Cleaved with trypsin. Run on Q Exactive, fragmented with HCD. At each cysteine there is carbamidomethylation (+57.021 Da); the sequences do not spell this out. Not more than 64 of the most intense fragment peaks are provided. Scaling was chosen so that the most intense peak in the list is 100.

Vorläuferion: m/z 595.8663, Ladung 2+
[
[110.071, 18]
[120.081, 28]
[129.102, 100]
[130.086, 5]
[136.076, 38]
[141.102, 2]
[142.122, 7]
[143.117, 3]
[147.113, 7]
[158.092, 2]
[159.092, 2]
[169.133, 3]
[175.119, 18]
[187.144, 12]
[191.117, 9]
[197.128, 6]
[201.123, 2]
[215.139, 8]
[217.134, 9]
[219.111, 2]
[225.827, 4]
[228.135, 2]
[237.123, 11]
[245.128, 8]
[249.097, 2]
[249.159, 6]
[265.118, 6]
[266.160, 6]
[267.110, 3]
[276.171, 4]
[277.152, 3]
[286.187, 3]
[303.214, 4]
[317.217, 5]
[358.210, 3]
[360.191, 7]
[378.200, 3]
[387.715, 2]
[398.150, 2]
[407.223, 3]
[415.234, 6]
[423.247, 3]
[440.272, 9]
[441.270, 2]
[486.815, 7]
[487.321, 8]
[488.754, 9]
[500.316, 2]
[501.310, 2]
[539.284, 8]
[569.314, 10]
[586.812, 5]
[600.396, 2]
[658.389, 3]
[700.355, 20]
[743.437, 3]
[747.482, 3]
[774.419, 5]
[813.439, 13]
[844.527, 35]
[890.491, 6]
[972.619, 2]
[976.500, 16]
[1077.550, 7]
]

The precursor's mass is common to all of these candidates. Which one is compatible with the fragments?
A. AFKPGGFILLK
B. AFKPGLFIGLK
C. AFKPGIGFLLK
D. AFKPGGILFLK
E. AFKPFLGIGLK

E (AFKPFLGIGLK).

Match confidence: 99%
Fragment ions: F immonium (120.081), y1-H2O (129.102), y1-NH3 (130.086), y1 (147.113), a2 (191.117), b2 (219.111), internal-GIG (228.135), y3 (317.217), internal-PFL (358.210), internal-PFLG (415.234), y9(2+) (486.815), y5 (487.321), y6 (600.396), y7 (747.482), y8 (844.527), y9 (972.619)